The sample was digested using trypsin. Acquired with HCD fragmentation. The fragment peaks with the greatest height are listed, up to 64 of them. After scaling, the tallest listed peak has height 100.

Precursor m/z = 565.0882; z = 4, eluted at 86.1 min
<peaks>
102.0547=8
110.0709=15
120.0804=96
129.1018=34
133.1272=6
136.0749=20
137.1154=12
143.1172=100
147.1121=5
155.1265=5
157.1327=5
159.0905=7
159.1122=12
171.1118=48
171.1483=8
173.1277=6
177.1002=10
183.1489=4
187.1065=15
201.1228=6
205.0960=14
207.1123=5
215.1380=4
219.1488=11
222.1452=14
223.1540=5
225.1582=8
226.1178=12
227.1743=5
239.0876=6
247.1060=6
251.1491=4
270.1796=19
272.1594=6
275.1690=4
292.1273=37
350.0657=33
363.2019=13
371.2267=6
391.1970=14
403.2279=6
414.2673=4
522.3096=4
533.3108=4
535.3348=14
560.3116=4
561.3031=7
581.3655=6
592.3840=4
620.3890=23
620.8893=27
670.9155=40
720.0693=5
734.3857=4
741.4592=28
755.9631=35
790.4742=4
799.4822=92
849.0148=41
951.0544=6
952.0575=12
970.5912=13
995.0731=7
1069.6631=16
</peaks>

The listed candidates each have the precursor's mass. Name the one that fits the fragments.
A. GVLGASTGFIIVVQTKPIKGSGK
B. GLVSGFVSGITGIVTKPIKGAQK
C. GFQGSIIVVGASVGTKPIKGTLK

Pick B, GLVSGFVSGITGIVTKPIKGAQK. Matched b and y ion counts: 3 for A, 16 for B and 2 for C.

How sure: firm, 99%
Peaks accounted for: {"F immonium": 120.08, "y(1)-H2O+": 129.10, "a(2)+": 143.12, "y(1)+": 147.11, "int. VS-CO": 159.11, "b(2)+": 171.11, "int. VT-CO": 173.13, "int. GF-CO": 177.10, "int. VS": 187.11, "int. VT": 201.12, "int. GF": 205.10, "int. IT": 215.14, "b(3)+": 270.18, "int. GIT": 272.16, "y(2)+": 275.17, "int. SGF": 292.13, "y(7)++": 371.23, "int. VSGF": 391.20, "y(4)+": 403.23, "y(10)++": 535.33, "b(6)+": 561.30, "y(12)++": 620.39, "y(12)++ 13C": 620.89, "y(13)++": 670.92, "y(7)+": 741.46, "y(15)++": 755.96, "y(16)-H2O++": 790.47, "y(16)++": 799.48, "y(17)++": 849.01, "y(19)++": 951.05, "y(9)+": 970.59, "y(10)+": 1069.66}